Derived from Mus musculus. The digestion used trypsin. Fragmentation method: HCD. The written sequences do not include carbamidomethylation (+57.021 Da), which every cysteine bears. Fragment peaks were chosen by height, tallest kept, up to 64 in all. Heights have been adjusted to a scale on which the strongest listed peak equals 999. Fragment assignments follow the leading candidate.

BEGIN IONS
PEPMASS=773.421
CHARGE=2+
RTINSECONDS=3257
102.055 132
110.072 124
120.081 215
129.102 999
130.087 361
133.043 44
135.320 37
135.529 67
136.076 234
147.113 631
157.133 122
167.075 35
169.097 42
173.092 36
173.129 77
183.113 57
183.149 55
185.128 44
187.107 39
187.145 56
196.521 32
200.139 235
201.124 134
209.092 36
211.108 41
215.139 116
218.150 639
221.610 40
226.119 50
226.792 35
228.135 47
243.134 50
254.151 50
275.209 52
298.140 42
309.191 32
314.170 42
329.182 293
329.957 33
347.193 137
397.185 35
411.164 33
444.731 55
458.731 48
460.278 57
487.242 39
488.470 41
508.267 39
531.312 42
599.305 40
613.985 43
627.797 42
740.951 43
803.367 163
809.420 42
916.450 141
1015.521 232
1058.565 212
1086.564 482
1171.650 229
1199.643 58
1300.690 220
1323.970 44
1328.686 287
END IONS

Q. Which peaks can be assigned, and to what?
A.
- 147.11: y1 +K
- 218.15: y2 +A
- 347.19: y3 +E
- 460.28: y4 +I
- 531.31: y5 +A
- 215.14: b2 +LT
- 803.37: b7
- 916.45: b8 +L
- 458.73: b8++
- 1015.52: b9 +V
- 508.27: b9++
- 1086.56: b10 +A
- 1199.64: b11 +I
- 1328.69: b12 +E
- 129.10: y1-H2O
- 130.09: y1-NH3
- 200.14: y2-H2O
- 201.12: y2-NH3
- 329.18: y3-H2O
- 254.15: b3-H2O
- 187.15: a2
- 1058.57: a10
- 1171.65: a11
- 1300.69: a12
- 157.13: internal AI-CO
- 185.13: internal AI
- 243.13: internal IE
- 314.17: internal AIE
- 102.06: imm E

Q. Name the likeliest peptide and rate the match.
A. LTGMERDLVAIEAK
Conf.: 99%

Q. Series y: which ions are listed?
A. y1, y2, y3, y4 and y5.

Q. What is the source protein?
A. Spectrin beta chain, non-erythrocytic 1 (Sptbn1, Q62261), residues 998 to 1011.

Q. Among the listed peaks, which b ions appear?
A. b2, b7, b8, b9, b10, b11 and b12.

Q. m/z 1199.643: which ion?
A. At m/z 1199.643 the ion is b11, which denotes the first 11 residues (LTGMERDLVAI), charge 1+.